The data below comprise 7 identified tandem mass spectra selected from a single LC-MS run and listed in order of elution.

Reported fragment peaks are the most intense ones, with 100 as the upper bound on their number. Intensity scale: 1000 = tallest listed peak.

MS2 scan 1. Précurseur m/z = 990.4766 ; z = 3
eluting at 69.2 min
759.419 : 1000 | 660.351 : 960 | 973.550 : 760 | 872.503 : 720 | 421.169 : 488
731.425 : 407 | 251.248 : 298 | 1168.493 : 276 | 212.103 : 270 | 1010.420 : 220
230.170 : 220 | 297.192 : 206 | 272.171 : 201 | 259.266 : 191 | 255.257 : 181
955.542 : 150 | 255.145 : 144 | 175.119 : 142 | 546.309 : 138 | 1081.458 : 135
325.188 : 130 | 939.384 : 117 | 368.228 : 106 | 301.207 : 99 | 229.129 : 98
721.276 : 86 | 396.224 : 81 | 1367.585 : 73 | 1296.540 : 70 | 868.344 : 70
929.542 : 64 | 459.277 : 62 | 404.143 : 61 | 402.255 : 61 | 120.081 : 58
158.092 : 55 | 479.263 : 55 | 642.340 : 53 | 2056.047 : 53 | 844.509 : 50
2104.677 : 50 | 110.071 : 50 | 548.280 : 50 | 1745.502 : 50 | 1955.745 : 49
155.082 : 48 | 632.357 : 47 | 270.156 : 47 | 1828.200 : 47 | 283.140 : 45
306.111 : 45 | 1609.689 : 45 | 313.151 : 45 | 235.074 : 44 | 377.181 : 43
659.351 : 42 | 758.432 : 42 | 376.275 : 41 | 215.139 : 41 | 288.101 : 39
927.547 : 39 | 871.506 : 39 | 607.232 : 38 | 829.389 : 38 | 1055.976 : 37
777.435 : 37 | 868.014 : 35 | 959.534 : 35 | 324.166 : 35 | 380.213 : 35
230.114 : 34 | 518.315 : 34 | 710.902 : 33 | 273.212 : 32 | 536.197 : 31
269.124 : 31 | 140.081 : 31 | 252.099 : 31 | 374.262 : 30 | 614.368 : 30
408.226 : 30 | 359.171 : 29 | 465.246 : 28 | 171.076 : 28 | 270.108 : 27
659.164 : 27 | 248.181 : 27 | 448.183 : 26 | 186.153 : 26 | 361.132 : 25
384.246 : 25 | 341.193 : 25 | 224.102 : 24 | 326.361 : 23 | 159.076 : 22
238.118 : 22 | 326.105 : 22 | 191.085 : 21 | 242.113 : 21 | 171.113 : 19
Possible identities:
1. [+229.1629]-ATGSNVITPGGLASM[+15.9949]AQSAAAFNADC[+45.9877]PR (0.90)
Organism: Pisum sativum
Fragment assignments:
120.081: imm. F
155.082: int PG
158.092: y1-NH3
159.076: int TG
171.113: int GL
175.119: y1
212.103: int PGG
215.139: int IT
230.114: int SAA
230.170: cleaved tag
235.074: int SM[+15.9949]
255.145: y2-NH3
272.171: y2
273.212: a1
288.101: int ASM[+15.9949]-H2O
301.207: b1
306.111: int ASM[+15.9949]
313.151: int TPGG
325.188: int PGGL
374.262: a2
384.246: b2-H2O
396.224: int PGGLA
402.255: b2
404.143: y3-NH3
421.169: y3
448.183: int FNAD
459.277: b3
518.315: a4
536.197: y4
546.309: b4
607.232: y5
632.357: a5
642.340: b5-H2O
660.351: b5
721.276: y6
731.425: a6
759.419: b6
844.509: a7
868.344: y7
872.503: b7
939.384: y8
955.542: b8-H2O
973.550: b8
1010.420: y9
1081.458: y10
1168.493: y11
1296.540: y12
1367.585: y13

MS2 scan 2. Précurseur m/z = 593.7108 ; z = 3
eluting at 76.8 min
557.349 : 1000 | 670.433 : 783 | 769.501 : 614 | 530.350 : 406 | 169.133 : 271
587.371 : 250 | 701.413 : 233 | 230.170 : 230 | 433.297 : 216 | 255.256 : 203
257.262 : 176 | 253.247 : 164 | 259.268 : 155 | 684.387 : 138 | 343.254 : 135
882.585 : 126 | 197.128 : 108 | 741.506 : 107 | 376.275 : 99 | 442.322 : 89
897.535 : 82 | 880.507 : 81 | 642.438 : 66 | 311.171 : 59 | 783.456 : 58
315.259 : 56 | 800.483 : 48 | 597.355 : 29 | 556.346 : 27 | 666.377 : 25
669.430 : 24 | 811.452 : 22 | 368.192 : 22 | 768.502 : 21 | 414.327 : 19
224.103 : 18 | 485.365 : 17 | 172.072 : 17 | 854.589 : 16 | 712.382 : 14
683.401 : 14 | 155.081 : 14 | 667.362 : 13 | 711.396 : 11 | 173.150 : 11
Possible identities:
1. (+229.16)-LVDLVIPVNGPGK(+229.16) (0.99)
Explained intensity: 85%
Bonds covered: 12 of 12
Fragment assignments:
155.081: int GP
169.133: int PV-CO
172.072: int NG
197.128: int PV
230.170: cleaved tag
311.171: int PVN
315.259: a1
343.254: b1
368.192: int PVNG
376.275: y1
414.327: a2
433.297: y2
442.322: b2
530.350: y3
557.349: b3
587.371: y4
642.438: a4
670.433: b4
684.387: y5-NH3
701.413: y5
741.506: a5
769.501: b5
783.456: y6-NH3
800.483: y6
854.589: a6
880.507: y7-NH3
882.585: b6
897.535: y7

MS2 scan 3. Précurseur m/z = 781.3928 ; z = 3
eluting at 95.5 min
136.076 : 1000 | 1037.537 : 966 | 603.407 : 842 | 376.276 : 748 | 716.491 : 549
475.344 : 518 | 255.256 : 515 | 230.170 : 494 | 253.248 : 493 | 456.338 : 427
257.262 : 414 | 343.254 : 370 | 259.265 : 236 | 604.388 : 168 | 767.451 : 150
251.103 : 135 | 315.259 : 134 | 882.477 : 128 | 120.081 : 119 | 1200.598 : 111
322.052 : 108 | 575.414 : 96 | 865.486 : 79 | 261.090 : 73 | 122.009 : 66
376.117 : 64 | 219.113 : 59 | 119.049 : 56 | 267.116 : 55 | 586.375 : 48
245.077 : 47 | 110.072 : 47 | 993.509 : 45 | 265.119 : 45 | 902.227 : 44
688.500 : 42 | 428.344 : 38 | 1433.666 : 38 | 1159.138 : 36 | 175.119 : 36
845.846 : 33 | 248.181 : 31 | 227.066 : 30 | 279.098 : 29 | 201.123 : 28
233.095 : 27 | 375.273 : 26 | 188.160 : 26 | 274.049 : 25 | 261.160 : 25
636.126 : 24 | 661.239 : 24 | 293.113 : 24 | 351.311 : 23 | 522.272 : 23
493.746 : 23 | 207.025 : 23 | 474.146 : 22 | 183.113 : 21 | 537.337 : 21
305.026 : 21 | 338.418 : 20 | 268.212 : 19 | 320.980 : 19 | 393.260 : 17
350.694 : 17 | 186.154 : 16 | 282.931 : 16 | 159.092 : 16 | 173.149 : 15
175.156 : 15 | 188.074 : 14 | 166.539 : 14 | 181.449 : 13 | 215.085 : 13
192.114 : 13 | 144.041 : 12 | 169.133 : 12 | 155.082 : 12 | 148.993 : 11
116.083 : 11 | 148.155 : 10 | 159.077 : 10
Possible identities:
1. [+229.1629]-ILFIC[+45.9877]GDYMEDYEVK[+229.1629] (0.90)
Organism: Pisum sativum
Fragment assignments:
120.081: imm. F
136.076: imm. Y
207.025: int C[+45.9877]G
227.066: int ED-H2O
230.170: cleaved tag
233.095: int ME-CO
245.077: int ED
251.103: int DY-CO
261.090: int ME
261.160: int LF
265.119: int YE-CO
279.098: int DY
293.113: int YE
315.259: a1
322.052: int C[+45.9877]GD
343.254: b1
376.117: int MED
376.276: y1
428.344: a2
456.338: b2
475.344: y2
575.414: a3
586.375: y3-H2O
603.407: b3
604.388: y3
688.500: a4
716.491: b4
767.451: y4
865.486: b5
882.477: y5
993.509: y6-H2O
1037.537: b7
1200.598: b8

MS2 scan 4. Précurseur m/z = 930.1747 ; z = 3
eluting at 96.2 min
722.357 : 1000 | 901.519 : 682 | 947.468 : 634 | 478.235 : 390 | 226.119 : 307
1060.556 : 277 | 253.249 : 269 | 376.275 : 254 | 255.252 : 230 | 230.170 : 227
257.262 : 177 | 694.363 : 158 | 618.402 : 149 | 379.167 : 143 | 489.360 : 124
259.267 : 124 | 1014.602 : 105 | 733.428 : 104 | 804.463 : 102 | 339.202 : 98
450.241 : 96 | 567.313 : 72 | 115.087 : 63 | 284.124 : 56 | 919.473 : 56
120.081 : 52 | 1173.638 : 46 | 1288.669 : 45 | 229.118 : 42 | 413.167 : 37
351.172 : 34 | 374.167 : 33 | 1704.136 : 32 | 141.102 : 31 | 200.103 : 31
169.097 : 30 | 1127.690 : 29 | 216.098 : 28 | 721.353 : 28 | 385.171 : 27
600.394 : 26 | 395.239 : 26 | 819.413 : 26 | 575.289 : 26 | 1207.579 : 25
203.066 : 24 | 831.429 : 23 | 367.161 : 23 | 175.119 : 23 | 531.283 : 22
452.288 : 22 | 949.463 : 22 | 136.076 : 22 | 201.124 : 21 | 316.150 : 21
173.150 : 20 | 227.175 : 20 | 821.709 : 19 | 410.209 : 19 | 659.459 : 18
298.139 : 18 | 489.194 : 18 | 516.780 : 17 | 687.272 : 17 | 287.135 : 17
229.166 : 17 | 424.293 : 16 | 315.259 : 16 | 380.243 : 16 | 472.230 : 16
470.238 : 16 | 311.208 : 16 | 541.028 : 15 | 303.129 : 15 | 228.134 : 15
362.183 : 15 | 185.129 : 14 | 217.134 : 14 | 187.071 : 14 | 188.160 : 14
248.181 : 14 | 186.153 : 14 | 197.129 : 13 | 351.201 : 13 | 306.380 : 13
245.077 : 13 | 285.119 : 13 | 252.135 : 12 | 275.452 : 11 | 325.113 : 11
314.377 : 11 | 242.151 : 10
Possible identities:
1. [+229.1629]-C[+45.9877]VPFPQILDSSQALLPADELK[+229.1629] (0.90)
Organism: Pisum sativum
Fragment assignments:
120.081: imm. F
141.102: int PA-CO
169.097: int PA
185.129: int AL
187.071: int AD
197.129: int VP
200.103: int QA
201.124: int LD-CO
203.066: int DS
216.098: int SQ
226.119: int PQ
227.175: int IL
229.118: int LD
230.170: cleaved tag
242.151: int QI
245.077: int DE
284.124: int PAD
285.119: int SSQ-H2O
287.135: int SQA
298.139: int LDS-H2O
303.129: int SSQ
316.150: int LDS
339.202: int PQI
351.172: a1
374.167: int SSQA
376.275: y1
379.167: b1
413.167: int PADE
450.241: a2
452.288: int PQIL
470.238: int PFPQ
478.235: b2
489.360: y2
567.313: int PQILD
575.289: b3
600.394: y3-H2O
618.402: y3
694.363: a4
722.357: b4
733.428: y4
804.463: y5
819.413: b5
901.519: y6
919.473: a6
947.468: b6
1014.602: y7
1060.556: b7
1127.690: y8
1173.638: b8
1288.669: b9

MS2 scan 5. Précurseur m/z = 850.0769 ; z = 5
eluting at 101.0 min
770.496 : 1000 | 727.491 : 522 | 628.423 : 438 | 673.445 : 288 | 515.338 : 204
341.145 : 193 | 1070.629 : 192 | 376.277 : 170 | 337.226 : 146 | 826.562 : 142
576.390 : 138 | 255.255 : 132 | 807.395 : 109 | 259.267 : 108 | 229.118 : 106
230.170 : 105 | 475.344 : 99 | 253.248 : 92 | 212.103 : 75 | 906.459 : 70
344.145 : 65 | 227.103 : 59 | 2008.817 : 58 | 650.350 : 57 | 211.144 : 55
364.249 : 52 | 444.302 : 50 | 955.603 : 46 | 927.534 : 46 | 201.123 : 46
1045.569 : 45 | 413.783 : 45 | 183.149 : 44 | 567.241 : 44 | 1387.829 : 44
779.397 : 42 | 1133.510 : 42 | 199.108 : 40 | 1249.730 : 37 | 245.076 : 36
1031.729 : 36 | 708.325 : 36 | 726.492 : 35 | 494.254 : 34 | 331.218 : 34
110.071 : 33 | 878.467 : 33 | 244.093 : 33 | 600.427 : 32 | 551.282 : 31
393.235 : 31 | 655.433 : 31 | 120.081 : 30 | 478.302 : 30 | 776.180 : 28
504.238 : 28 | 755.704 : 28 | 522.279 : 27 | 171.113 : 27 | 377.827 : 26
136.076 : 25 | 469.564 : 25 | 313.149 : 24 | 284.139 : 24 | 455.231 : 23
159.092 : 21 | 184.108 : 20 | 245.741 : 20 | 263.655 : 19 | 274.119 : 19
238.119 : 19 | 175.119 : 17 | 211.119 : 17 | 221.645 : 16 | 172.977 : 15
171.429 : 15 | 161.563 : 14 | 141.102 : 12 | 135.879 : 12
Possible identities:
1. (+229.16)-TLAIVVEDIDAPEPNEPLVPWTHWVVVNIPPTVK(+229.16) (0.90)
Explained intensity: 77%
Bonds covered: 13 of 33
Organism: Pisum sativum
Fragment assignments:
110.071: imm. H
159.092: imm. W
171.113: int PT-CO
183.149: int PL-CO
184.108: int PN-CO
199.108: int PT
201.123: int TV
211.144: int PL
212.103: int PN
227.103: int PE
229.118: int VE
230.170: cleaved tag
244.093: int NE
245.076: int ED
284.139: int PW
331.218: b1
337.226: y4^2
341.145: int EPN
344.145: int VED
376.277: y1
444.302: b2
475.344: y2
515.338: b3
522.279: int HWVV
551.282: int PNEPL
567.241: int PEPNE
576.390: y3
600.427: a4
628.423: b4
650.350: int PNEPLV
655.433: y4-H2O
673.445: y4
708.325: int PWTHW
727.491: b5
770.496: y5
807.395: int PWTHWV
826.562: b6
955.603: b7
1070.629: b8

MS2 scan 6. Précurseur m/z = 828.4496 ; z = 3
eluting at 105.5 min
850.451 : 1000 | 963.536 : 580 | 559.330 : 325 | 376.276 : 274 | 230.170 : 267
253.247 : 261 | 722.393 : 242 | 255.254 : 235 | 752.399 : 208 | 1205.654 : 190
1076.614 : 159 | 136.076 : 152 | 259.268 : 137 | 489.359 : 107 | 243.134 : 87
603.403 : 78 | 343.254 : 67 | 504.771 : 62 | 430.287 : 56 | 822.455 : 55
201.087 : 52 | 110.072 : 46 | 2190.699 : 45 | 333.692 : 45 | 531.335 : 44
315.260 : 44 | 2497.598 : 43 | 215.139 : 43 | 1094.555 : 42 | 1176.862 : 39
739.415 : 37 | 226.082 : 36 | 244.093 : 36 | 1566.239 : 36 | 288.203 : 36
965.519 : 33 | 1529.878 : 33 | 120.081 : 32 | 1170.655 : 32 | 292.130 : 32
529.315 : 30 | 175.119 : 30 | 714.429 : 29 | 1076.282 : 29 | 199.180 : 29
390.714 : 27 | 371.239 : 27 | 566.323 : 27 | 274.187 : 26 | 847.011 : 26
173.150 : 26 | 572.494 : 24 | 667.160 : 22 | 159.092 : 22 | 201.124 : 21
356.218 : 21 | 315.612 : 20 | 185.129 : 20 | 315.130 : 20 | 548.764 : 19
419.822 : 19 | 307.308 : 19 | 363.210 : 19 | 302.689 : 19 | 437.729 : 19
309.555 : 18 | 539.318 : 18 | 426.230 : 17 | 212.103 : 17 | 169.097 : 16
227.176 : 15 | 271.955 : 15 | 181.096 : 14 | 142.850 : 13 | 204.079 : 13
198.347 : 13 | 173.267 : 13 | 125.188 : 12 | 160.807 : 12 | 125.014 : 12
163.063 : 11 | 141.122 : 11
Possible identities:
1. [+229.1629]-ISEYQIIEIAENVC[+45.9877]NLK[+229.1629] (0.90)
Organism: Pisum sativum
Fragment assignments:
136.076: imm. Y
185.129: int IA
199.180: int II-CO
201.087: int AE
215.139: int IE-CO
226.082: int EN-H2O
227.176: int II
230.170: cleaved tag
243.134: int IE
244.093: int EN
292.130: int YQ
315.130: int AEN
315.260: a1
343.254: b1
356.218: int IIE
376.276: y1
430.287: b2
489.359: y2
531.335: a3
559.330: b3
603.403: y3
722.393: b4
752.399: y4
822.455: a5
850.451: b5
963.536: b6
965.519: y6
1076.614: b7
1094.555: y7
1205.654: b8

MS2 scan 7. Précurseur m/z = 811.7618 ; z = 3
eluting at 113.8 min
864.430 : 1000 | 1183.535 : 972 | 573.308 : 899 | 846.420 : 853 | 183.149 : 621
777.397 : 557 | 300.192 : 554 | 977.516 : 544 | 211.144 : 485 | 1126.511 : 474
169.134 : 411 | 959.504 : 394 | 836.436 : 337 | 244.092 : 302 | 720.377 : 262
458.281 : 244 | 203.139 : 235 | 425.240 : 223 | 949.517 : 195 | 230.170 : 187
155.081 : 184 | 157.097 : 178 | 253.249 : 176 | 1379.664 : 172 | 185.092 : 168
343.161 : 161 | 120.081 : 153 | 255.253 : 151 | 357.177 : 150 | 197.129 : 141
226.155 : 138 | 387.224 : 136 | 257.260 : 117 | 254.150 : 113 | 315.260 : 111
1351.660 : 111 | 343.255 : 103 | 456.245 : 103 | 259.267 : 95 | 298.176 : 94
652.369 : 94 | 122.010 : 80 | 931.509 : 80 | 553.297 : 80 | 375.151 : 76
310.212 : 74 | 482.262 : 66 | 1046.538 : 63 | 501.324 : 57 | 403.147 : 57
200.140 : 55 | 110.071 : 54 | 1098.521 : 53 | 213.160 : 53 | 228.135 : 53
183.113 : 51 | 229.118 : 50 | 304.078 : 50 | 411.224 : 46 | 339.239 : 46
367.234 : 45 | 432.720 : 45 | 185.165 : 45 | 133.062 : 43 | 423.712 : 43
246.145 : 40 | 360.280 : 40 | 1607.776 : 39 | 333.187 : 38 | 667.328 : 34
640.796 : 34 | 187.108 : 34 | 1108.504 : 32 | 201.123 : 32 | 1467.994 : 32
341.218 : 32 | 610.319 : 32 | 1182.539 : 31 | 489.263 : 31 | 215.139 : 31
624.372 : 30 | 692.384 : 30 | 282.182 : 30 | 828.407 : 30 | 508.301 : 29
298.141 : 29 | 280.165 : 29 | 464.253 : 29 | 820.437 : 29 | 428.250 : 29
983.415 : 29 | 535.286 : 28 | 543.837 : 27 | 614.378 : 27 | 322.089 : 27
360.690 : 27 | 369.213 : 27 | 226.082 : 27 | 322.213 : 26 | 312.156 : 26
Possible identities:
1. [+229.1629]-IDDFGSLC[+45.9877]GPVLDQVIVSPLA (0.90)
Organism: Pisum sativum
Fragment assignments:
120.081: imm. F
155.081: int GP
157.097: int SP-CO
169.134: int PV-CO
183.113: int SL-H2O
183.149: int PL-CO
185.092: int SP
185.165: int VL-CO
187.108: int VS
197.129: int PV
200.140: int QV-CO
201.123: int SL
203.139: y2
211.144: int PL
213.160: int VL
228.135: int QV
229.118: int LD
230.170: cleaved tag
244.092: int DQ
254.150: int GPV
280.165: int SPL-H2O
282.182: y3-H2O
298.176: int SPL
300.192: y3
304.078: int C[+45.9877]GP
310.212: int PVL
315.260: a1
341.218: int QVI
343.161: int DQV
343.255: b1
357.177: int LDQ
367.234: int GPVL
369.213: y4-H2O
387.224: y4
403.147: int C[+45.9877]GPV
425.240: int PVLD
456.245: int VLDQ
458.281: b2
553.297: int PVLDQ
573.308: b3
652.369: int PVLDQV
692.384: a4
720.377: b4
777.397: b5
836.436: a6
846.420: b6-H2O
864.430: b6
949.517: a7
959.504: b7-H2O
977.516: b7
1098.521: a8
1108.504: b8-H2O
1126.511: b8
1183.535: b9
1351.660: a11
1379.664: b11
1607.776: b13

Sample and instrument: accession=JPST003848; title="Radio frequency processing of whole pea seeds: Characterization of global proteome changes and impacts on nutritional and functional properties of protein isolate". The material is from Lathyrus oleraceus subsp. oleraceus. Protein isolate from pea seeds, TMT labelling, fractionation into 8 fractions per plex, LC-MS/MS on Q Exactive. The sample was digested using trypsin. The instrument used was Q Exactive.